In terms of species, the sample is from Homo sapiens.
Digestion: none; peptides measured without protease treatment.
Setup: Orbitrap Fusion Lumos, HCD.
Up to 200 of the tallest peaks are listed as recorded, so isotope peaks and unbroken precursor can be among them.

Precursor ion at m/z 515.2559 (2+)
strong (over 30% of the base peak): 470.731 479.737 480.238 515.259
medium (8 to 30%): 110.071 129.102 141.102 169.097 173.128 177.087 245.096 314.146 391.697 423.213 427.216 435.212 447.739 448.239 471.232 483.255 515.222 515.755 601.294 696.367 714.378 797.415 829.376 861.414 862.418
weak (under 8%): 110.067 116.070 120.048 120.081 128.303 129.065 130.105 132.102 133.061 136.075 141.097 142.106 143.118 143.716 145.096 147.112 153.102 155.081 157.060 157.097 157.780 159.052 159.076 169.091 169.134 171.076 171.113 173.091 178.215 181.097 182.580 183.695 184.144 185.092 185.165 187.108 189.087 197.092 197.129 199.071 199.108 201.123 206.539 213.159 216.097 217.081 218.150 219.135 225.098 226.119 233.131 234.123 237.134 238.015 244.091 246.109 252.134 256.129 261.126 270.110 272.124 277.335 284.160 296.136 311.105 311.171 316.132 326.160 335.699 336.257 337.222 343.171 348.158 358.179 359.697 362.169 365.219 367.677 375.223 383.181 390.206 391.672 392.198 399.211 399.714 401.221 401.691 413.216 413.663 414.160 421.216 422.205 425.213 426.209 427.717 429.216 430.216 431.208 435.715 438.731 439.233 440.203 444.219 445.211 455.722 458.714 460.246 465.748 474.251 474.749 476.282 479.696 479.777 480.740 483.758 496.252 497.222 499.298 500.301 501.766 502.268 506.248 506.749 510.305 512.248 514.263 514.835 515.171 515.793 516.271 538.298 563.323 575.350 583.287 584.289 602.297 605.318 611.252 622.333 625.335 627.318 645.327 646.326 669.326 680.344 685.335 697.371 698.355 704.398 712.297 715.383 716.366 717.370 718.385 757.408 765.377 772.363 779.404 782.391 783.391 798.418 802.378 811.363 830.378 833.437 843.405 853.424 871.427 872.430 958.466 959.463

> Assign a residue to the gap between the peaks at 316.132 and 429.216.
The peaks are 113.084 apart, matching leucine or isoleucine (L/I) with residue mass 113.084.

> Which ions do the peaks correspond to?
m/z 177.087: y2
m/z 314.146: y3
m/z 413.216: y4
m/z 601.294: y6
m/z 714.378: y7
m/z 861.414: y8
m/z 431.208: y8++
m/z 958.466: y9
m/z 479.737: y9++
m/z 169.097: b2
m/z 316.132: b3
m/z 429.216: b4
m/z 716.366: b7
m/z 853.424: b8
m/z 427.216: b8++
m/z 470.731: b9++
m/z 159.076: y2-H2O
m/z 296.136: y3-H2O
m/z 496.252: y5-H2O
m/z 583.287: y6-H2O
m/z 696.367: y7-H2O
m/z 797.415: y8-CH4SO
m/z 843.405: y8-H2O
m/z 399.211: y8-CH4SO++
m/z 422.205: y8-H2O++
m/z 447.739: y9-CH4SO++
m/z 252.134: b3-CH4SO
m/z 365.219: b4-CH4SO
m/z 698.355: b7-H2O
m/z 141.102: a2
m/z 401.221: a4
m/z 483.255: p-CH4SO++
m/z 506.248: p-H2O++
m/z 515.259: p++
m/z 171.076: internal ST-H2O
m/z 173.128: internal LS-CO
m/z 189.087: internal ST
m/z 201.123: internal LS
m/z 225.098: internal HS
m/z 233.131: internal M(ox)L-CO
m/z 237.134: internal VH
m/z 245.096: internal PM(ox)
m/z 261.126: internal M(ox)L
m/z 348.158: internal M(ox)LS
m/z 358.179: internal PM(ox)L
m/z 425.213: internal STVH
m/z 445.211: internal PM(ox)LS
m/z 645.327: internal PM(ox)LSTV
m/z 110.071: H immonium
m/z 142.106: a2 M+1
m/z 399.714: y8-CH4SO++ M+1
m/z 427.717: b8++ M+1
m/z 430.216: b4 M+1
m/z 448.239: y9-CH4SO++ M+1
m/z 471.232: b9++ M+1
m/z 480.238: y9++ M+1
m/z 480.740: y9++ M+2
m/z 483.758: p-CH4SO++ M+1
m/z 506.749: p-H2O++ M+1
m/z 584.289: y6-H2O M+1
m/z 602.297: y6 M+1
m/z 646.326: internal PM(ox)LSTV M+1
m/z 697.371: y7-H2O M+1
m/z 715.383: y7 M+1
m/z 717.370: b7 M+1
m/z 798.418: y8-CH4SO M+1
m/z 862.418: y8 M+1
m/z 959.463: y9 M+1

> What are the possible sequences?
{"APM(ox)LSTVHSA": "99%"}

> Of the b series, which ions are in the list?
b2, b3, b4, b7, b8 and b9.

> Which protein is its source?
Bcl-2-associated transcription factor 1 (BCLAF1, Q9NYF8), residues 245 to 254.